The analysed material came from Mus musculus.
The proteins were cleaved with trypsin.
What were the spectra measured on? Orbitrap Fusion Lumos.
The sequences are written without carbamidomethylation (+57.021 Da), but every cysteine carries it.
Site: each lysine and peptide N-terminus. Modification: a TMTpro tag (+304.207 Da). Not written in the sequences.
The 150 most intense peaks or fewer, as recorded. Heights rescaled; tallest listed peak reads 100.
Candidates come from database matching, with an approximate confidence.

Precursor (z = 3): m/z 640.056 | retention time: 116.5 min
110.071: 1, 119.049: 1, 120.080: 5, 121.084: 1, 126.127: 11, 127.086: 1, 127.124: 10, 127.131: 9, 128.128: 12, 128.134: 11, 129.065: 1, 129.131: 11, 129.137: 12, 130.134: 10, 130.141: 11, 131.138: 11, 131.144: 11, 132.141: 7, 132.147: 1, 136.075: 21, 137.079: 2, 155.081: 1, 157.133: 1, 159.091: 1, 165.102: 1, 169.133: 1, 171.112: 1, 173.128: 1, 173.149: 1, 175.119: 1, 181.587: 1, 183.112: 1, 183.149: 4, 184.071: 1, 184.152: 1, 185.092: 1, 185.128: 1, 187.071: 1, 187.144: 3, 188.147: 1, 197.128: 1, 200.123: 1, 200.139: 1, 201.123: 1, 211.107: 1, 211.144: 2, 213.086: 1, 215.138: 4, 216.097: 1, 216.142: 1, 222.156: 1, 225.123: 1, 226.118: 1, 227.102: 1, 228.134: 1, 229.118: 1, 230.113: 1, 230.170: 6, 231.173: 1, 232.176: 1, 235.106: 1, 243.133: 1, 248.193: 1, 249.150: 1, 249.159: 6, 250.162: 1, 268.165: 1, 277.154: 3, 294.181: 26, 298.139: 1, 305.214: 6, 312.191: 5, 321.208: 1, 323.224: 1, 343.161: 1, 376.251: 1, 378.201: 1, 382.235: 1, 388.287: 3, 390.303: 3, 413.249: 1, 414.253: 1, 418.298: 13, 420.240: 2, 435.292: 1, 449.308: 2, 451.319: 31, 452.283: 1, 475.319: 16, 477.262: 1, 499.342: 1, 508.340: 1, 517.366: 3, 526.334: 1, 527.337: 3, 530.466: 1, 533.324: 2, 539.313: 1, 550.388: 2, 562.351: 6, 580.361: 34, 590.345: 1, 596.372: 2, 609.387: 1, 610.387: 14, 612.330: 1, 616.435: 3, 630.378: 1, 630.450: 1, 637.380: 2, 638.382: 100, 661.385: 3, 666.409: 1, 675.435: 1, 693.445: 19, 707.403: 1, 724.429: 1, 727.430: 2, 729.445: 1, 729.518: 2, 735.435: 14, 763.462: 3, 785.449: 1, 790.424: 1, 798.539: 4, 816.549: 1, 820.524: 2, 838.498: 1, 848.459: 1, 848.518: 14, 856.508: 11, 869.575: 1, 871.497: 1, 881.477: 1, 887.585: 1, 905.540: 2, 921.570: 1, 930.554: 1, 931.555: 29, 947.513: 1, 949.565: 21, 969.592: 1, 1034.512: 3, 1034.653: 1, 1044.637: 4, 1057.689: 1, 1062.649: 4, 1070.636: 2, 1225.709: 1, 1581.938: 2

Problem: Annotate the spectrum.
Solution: y1 at 451.319 | y2 at 580.361 | y3 at 693.445 | y4 at 856.508 | y5 at 969.592 | y6 at 1070.636 | b1 at 418.298 | b2 at 475.319 | b3 at 638.382 | b4 at 735.435 | b5 at 848.518 | b6 at 949.565 | b7 at 1062.649 | b8 at 1225.709 | y2-H2O at 562.351 | y3-H2O at 675.435 | y4-H2O at 838.498 | y4-NH3(2+) at 420.240 | b6-H2O at 931.555 | b7-H2O at 1044.637 | a1 at 390.303 | a3 at 610.387 | a5 at 820.524 | a6 at 921.570 | a7 at 1034.653 | int. PI-CO at 183.149 | int. IT-CO at 187.144 | int. IT-H2O at 197.128 | int. PI at 211.144 | int. IT at 215.138 | int. LE-H2O at 225.123 | int. LE at 243.133 | int. LY-CO at 249.159 | int. LY at 277.154 | int. PIT-H2O at 294.181 | int. PIT at 312.191 | int. TLY at 378.201 | Imm-Y at 136.075 | intact tag at 305.214 | tag reporter at 126.127 | tag reporter at 127.124 | tag reporter at 127.131 | tag reporter at 128.128 | tag reporter at 128.134 | tag reporter at 129.131 | tag reporter at 129.137 | tag reporter at 130.134 | tag reporter at 130.141 | tag reporter at 131.138 | tag reporter at 131.144 | tag reporter at 132.141 | tag reporter at 132.147 | Imm-Y isotope at 137.079 | int. PI-CO isotope at 184.152 | int. IT-CO isotope at 188.147 | int. IT isotope at 216.142 | int. LY-CO isotope at 250.162

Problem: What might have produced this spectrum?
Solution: IGYPITLYLEK
Estimated probability: 0.99
Close rivals: none

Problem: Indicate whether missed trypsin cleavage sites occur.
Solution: There are none.

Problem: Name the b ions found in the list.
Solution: b1, b2, b3, b4, b5, b6, b7 and b8.

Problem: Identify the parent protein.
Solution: Heat shock protein HSP 90-beta (Hsp90ab1, P11499), residues 209 to 219.